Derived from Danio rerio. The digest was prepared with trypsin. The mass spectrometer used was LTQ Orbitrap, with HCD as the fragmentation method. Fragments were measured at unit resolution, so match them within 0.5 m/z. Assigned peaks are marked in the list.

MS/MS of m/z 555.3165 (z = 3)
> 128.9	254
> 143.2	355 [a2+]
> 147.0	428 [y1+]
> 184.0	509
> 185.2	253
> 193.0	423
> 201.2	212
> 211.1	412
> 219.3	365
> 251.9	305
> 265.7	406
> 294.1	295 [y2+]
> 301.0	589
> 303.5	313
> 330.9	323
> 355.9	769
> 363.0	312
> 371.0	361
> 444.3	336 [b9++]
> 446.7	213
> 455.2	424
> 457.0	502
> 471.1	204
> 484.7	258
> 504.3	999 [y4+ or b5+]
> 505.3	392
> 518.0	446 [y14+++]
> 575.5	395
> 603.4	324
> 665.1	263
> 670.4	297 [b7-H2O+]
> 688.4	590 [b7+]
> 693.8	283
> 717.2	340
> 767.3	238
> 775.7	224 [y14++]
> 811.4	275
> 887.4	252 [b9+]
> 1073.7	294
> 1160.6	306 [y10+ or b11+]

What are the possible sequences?
#1 LGPVHALAQIC(cam)PLFK: 99%

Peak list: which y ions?
y1, y2 and y14.

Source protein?
Transporter (si:ch211-225b11.1, A0A8M1NER2), residues 121 to 135.

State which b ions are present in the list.
b7 and b9.

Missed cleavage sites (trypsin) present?
None.